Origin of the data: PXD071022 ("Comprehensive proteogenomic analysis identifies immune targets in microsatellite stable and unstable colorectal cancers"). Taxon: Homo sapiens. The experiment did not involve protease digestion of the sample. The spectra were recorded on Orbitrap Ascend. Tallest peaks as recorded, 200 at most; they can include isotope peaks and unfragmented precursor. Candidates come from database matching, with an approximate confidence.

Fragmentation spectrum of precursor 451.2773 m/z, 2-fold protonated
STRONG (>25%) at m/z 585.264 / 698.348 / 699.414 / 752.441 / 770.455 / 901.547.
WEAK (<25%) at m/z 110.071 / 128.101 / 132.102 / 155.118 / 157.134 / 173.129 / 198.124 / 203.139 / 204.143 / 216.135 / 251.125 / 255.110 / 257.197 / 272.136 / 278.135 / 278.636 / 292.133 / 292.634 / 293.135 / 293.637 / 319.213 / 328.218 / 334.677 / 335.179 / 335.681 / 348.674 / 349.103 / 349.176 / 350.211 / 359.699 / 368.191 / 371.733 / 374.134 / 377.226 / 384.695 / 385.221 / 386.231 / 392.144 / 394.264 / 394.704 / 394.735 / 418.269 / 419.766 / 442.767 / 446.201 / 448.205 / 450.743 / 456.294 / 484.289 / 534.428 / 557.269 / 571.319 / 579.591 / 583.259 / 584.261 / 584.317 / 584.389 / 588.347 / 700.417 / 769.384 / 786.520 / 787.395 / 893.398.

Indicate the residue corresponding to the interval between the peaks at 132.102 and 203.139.
Between the peaks lies a gap of 71.037, matching alanine (A), for which the residue mass is 71.037.

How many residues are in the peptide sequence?
Its length is 8 residues.

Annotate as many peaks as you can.
| m/z | ion |
|---|---|
| 132.102 | y1 +L |
| 203.139 | y2 +A |
| 418.269 | y4 +SK |
| 786.520 | y7 +RLV |
| 272.136 | b2 +DR |
| 385.221 | b3 +L |
| 484.289 | b4 +V |
| 571.319 | b5 +S |
| 699.414 | b6 +K |
| 350.211 | b6++ |
| 770.455 | b7 +A |
| 255.110 | b2-NH3 |
| 368.191 | b3-NH3 |
| 752.441 | b7-H2O |
| 456.294 | a4 |
| 442.767 | precursor-NH3++ |
| 901.547 | precursor |
| 204.143 | y2 iso1 |
| 700.417 | b6 iso1 |

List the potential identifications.
DRLVSKAL (high)

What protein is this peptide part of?
Matrilysin (MMP7, P09237), residues 126 to 133.

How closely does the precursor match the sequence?
Calc. m/z 451.2769, error +0.9 ppm.

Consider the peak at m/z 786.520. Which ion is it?
m/z 786.520, ion y7, the last 7 residues (RLVSKAL), charge 1+.

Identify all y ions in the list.
y1, y2, y4 and y7.